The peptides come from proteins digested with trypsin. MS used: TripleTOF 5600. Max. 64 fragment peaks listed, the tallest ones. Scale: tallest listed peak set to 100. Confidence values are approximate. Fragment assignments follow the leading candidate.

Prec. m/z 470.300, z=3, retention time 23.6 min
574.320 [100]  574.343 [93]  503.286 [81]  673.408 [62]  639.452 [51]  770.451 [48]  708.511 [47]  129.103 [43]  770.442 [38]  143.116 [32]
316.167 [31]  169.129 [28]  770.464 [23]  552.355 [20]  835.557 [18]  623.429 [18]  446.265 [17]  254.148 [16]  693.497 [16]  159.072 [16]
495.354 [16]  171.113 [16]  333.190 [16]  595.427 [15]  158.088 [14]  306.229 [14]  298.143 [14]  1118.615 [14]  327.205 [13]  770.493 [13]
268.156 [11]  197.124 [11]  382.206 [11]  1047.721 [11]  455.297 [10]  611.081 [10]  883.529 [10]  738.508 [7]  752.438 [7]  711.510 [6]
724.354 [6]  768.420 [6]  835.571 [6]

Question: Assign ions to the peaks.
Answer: 333.190 = y3; 446.265 = y4; 503.286 = y5; 574.320 = y6; 673.408 = y7; 770.451 = y8; 883.529 = y9; 639.452 = b6; 835.571 = b8; 316.167 = y3-NH3; 752.438 = y8-H2O; 143.116 = internal-AV-CO; 171.113 = internal-AV

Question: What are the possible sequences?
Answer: VKKAVIPVAGLGTR
Match probability: 90%

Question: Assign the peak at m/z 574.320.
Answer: It is y6 at m/z 574.320: the last 6 residues (AGLGTR), charge 1+.